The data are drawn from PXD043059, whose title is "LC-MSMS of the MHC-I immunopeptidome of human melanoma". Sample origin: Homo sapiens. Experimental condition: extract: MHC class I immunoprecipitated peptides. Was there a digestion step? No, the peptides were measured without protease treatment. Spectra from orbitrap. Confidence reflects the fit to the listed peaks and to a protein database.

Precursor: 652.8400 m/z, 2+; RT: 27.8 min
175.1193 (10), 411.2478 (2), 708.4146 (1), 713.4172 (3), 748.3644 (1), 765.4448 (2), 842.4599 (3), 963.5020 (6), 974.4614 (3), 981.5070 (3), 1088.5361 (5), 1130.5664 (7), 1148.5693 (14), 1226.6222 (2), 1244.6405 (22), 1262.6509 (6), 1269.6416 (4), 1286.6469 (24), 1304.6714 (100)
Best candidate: SVFEERPERR
How sure: 90%
Mods: none
Precursor mass error: +1.6 ppm
Matched intensity: 58%
Bonds covered: 5 of 9
From protein: Uncharacterized protein C8orf76 (C8orf76, Q96K31)
Residues: 15-24
Species: Homo sapiens
Observed mass: 1303.665 Da
Ion assignments:
175.1193  y1 +R
713.4172  y5
842.4599  y6 +E
748.3644  b6
974.4614  b8 +PE
1130.5664  b9 +R
1304.6714  precursor